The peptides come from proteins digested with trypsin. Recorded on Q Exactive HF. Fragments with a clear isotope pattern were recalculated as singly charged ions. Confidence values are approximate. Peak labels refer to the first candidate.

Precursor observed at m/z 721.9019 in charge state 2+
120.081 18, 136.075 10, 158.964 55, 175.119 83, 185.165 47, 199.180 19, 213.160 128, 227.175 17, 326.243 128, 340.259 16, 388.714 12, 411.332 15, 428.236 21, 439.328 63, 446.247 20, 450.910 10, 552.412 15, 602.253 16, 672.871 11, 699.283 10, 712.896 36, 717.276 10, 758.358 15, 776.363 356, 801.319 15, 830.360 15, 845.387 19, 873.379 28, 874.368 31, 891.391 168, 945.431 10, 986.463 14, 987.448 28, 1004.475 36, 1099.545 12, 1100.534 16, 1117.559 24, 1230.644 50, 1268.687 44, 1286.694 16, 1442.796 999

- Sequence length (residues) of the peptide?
  Number of residues: 12.

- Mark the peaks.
  175.119 → y1
446.247 → y3
776.363 → y6
891.391 → y7
1004.475 → y8
1117.559 → y9
1230.644 → y10
213.160 → b2
326.243 → b3
439.328 → b4
552.412 → b5
1268.687 → b11
428.236 → y3-H2O
758.358 → y6-H2O
873.379 → y7-H2O
874.368 → y7-NH3
986.463 → y8-H2O
987.448 → y8-NH3
1099.545 → y9-H2O
1100.534 → y9-NH3
185.165 → a2
411.332 → a4
712.896 → parent-H2O++
1442.796 → parent
199.180 → internal-LL-CO
227.175 → internal-LL
340.259 → internal-LLL

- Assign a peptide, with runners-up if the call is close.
  VLLLIN(+0.98)NTDRDR, probability 98%

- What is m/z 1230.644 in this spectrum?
  m/z 1230.644 is due to y10, that is, the last 10 residues (LLINNTDRDR), charge 1+.

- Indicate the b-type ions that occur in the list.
  b2, b3, b4, b5 and b11.